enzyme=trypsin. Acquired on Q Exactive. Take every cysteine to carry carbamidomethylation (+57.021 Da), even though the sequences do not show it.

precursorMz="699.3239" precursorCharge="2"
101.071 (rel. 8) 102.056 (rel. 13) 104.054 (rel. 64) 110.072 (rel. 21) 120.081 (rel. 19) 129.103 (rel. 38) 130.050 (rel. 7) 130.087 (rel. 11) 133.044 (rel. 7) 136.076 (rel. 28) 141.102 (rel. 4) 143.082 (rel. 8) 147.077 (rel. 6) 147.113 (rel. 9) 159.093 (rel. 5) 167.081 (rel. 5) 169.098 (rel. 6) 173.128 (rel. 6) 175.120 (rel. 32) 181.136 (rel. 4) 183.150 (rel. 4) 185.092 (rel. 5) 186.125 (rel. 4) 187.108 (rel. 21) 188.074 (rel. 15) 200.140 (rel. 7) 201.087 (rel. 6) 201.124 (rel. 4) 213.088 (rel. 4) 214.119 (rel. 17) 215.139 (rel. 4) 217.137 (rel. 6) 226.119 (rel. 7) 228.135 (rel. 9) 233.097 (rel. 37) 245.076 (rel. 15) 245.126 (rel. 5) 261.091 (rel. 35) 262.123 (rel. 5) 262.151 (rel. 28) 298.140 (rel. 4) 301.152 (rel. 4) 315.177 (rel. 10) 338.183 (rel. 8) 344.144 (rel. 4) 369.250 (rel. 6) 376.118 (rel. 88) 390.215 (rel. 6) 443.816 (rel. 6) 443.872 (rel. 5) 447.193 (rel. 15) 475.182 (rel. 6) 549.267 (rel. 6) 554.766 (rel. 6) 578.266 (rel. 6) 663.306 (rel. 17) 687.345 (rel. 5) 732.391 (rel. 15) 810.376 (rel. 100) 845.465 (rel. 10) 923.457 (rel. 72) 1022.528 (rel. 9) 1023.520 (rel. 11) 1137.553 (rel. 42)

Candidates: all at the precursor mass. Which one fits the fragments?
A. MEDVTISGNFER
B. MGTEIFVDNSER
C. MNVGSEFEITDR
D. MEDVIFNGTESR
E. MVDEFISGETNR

D fits best. Matching the b and y ions to the spectrum gives 7 for A, 2 for B, 1 for C, 11 for D and 5 for E.

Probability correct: 99%
Assigned peaks: 102.056 immonium E, 104.054 immonium M, 120.081 immonium F, 175.120 y1, 233.097 a2, 245.076 internal-ED, 245.126 y2-NH3, 261.091 b2, 262.151 y2, 344.144 internal-EDV, 376.118 b3, 447.193 a4, 475.182 b4, 549.267 y5, 663.306 y6, 810.376 y7, 923.457 y8, 1022.528 y9, 1137.553 y10